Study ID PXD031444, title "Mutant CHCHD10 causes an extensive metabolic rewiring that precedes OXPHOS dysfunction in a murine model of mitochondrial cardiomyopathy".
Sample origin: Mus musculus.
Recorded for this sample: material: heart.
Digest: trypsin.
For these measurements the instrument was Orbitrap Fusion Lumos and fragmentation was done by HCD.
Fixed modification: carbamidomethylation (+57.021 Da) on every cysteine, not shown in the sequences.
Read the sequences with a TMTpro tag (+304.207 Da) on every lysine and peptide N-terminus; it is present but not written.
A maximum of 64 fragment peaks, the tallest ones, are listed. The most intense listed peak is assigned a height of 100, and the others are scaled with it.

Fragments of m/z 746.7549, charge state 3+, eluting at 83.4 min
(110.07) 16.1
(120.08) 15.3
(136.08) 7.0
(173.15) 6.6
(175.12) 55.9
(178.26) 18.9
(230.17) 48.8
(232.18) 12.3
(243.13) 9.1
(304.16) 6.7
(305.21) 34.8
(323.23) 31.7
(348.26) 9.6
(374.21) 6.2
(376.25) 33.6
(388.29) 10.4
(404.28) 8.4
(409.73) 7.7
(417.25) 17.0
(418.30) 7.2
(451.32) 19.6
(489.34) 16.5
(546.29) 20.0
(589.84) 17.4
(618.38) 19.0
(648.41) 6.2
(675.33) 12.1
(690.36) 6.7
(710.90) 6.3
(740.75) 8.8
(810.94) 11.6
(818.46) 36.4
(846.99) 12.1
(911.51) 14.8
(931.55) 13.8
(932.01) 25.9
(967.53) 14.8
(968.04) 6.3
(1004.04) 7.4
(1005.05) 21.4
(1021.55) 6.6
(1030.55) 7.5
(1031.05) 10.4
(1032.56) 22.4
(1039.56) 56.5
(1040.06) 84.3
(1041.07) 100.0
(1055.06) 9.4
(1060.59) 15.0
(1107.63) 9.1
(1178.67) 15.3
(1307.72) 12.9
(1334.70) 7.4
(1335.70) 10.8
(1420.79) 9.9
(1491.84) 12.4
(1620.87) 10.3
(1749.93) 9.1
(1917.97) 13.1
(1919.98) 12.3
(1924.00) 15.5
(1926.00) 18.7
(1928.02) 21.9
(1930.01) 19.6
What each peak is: {"175.12": "y1", "304.16": "y2", "417.25": "y3", "546.29": "y4", "675.33": "y5", "1107.63": "y6", "1178.67": "y7", "589.84": "y7++", "1307.72": "y8", "1420.79": "y9", "710.90": "y9++", "1491.84": "y10", "1620.87": "y11", "810.94": "y11++", "1749.93": "y12", "932.01": "y13++", "376.25": "b1", "489.34": "b2", "618.38": "b3", "818.46": "b5", "931.55": "b6", "1060.59": "b7", "846.99": "b10++", "911.51": "b11++", "968.04": "b12++", "348.26": "a1", "740.75": "precursor-H2O+++", "305.21": "intact tag"}
Candidate: ALEEALEAKEELER (0.99)
Chemical formula: C85[13C]14H166N20[15N]4O33
Error: +1.3 ppm
Share of listed intensity explained: 40%
Protein: Myosin-11 (Myh11, O08638)
Residues: 1491-1504
Measured neutral mass: 2237.243 Da